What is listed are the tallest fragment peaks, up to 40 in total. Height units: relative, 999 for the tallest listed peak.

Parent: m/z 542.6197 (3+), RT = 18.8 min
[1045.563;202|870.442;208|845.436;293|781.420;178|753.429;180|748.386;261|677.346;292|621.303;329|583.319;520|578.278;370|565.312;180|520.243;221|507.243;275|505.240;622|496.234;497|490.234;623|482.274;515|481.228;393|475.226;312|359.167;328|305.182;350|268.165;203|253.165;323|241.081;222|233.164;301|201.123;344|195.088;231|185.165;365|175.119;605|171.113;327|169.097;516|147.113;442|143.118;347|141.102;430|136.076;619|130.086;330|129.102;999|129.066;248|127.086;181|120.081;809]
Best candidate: LRPDTPTPAVASDGTK
P(correct): 99%
Elemental formula: C69H116N20O25
Calculated mass: 1624.8420 Da
Intensity explained: 46%
Cleavages seen: 9 of 15
Assigned peaks:
y1-H2O	129.10
b3-H2O²⁺	175.12
b5	583.32
b4	482.27
y1	147.11
y6	578.28
y3	305.18
y1-NH3	130.09
y13-H2O²⁺	621.30
b2-NH3	253.17
y9	845.44
y7	677.35
y5	507.24
y8	748.39
int PAV	268.17
b2-NH3²⁺	127.09
b5-H2O	565.31
a7	753.43
b7	781.42

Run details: Protein cleavage by trypsin. How were the ions fragmented? By HCD.